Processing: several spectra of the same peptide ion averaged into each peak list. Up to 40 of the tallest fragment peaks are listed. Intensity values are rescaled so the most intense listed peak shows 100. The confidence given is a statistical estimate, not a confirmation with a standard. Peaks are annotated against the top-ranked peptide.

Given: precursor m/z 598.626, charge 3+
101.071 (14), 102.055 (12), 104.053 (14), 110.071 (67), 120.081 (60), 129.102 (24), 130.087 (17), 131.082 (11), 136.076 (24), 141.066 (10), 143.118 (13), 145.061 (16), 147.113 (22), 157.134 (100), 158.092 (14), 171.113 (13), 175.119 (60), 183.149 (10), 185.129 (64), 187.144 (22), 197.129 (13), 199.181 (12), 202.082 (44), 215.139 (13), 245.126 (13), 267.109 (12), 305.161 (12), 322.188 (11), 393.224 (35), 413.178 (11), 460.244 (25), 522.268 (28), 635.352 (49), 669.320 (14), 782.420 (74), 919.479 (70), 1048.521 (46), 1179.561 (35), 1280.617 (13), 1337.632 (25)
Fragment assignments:
175.12 y1 +R
322.19 y2 +F
393.22 y3 +A
522.27 y4 +E
635.35 y5 +L
782.42 y6 +F
919.48 y7 +H
460.24 y7(2+)
1048.52 y8 +E
1179.56 y9 +M
1280.62 y10 +T
1337.63 y11 +G
669.32 y11(2+)
185.13 b2 +IA
158.09 y1-NH3
305.16 y2-NH3
157.13 a2
145.06 internal-SG
202.08 internal-SGG
267.11 internal-EH
102.06 E immonium
104.05 M immonium
110.07 H immonium
120.08 F immonium
Candidate sequences:
1. IASGGAGTMEHFLEAFR, 99%
Modified residues: none
Calculated mass: 1792.8567 Da
Share of listed intensity explained: 79%
Cleavages seen: 12 of 16
From protein: Imidazole glycerol phosphate synthase subunit HisF (hisF, P60664)
Species: Escherichia coli

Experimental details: The sample under study is from Escherichia coli. Fragmentation was done with HCD.